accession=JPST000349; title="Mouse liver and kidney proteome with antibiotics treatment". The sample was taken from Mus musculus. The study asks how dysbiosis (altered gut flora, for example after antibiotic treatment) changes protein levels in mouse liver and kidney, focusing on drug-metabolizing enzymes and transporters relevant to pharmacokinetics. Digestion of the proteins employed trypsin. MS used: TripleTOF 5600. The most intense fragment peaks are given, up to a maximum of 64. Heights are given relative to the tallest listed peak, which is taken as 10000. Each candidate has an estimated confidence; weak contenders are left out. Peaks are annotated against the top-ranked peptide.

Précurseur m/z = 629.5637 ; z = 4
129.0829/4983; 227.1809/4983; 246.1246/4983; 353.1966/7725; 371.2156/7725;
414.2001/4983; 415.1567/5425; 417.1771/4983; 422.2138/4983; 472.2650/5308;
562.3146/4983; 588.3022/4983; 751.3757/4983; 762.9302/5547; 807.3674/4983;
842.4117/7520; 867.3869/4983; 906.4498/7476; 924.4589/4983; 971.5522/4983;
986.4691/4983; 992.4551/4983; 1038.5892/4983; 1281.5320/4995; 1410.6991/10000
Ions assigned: 1410.6991: y12, 842.4117: y14(2+), 906.4498: y15(2+), 414.2001: int(LGDQ), 992.4551: b9, 1038.5892: y9
Proposed peptides:
  EAAVSFVQC[Carbamidomethyl]LQEDLGDQTVLHR (confidence 60%)
Observed mass: 2514.226 Da